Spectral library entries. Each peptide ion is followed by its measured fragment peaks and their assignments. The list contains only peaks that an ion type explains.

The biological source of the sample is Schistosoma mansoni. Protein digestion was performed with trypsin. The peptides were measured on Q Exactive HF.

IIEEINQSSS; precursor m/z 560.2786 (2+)
84.045	10	imm E-H2O
86.097	100	imm L/I
87.056	6	imm N
88.039	2	y1-H2O
101.071	11	imm Q
102.055	3	imm E
106.050	11	y1
175.071	14	y2-H2O
193.082	11	y2
199.180	47	a2
215.138	3	int(IE-CO)
227.175	21	b2
228.134	7	int(IN)
241.082	2	int(EE-H2O)
243.108	12	int(NQ)
243.134	6	int(IE)
259.092	9	int(EE)
354.165	2	int(IEE-H2O)
356.194	3	int(INQ)
356.219	6	b3
372.176	12	int(IEE)
485.261	22	b4
598.346	3	b5
Confidence in the match: 99%

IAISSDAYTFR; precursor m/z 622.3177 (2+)
86.095	74	imm L/I
120.080	7	imm F
136.075	6	imm Y
157.133	20	a2
158.092	1	y1-NH3
173.128	2	int(IS-CO)
175.119	7	y1
185.128	29	b2
201.123	4	int(IS)
235.106	1	int(AY)
272.159	1	int(AIS)
290.098	1	int(SSD)
305.161	1	y2-NH3
322.187	1	y2
361.136	2	int(SSDA)
406.208	1	y3-NH3
423.235	2	y3
586.299	6	y4
657.333	38	y5
772.358	10	y6
859.392	33	y7
928.413	3	y8-H2O
946.423	100	y8
1059.508	28	y9
1130.544	18	y10
Confidence in the match: 99%

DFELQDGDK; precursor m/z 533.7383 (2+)
84.045	12	imm E-H2O
84.081	41	imm K-NH3
86.097	100	imm L/I
88.039	4	a1
101.071	16	imm Q
102.055	14	imm E
120.081	36	imm F
129.102	36	y1-H2O
130.086	15	y1-NH3
147.112	25	y1
235.107	78	a2
263.102	8	b2
319.161	14	y3
434.187	18	y4
545.222	9	y5-NH3
562.250	5	y5
658.307	6	y6-NH3
675.329	38	y6
786.357	10	y7-H2O
804.372	19	y7
Confidence in the match: 99%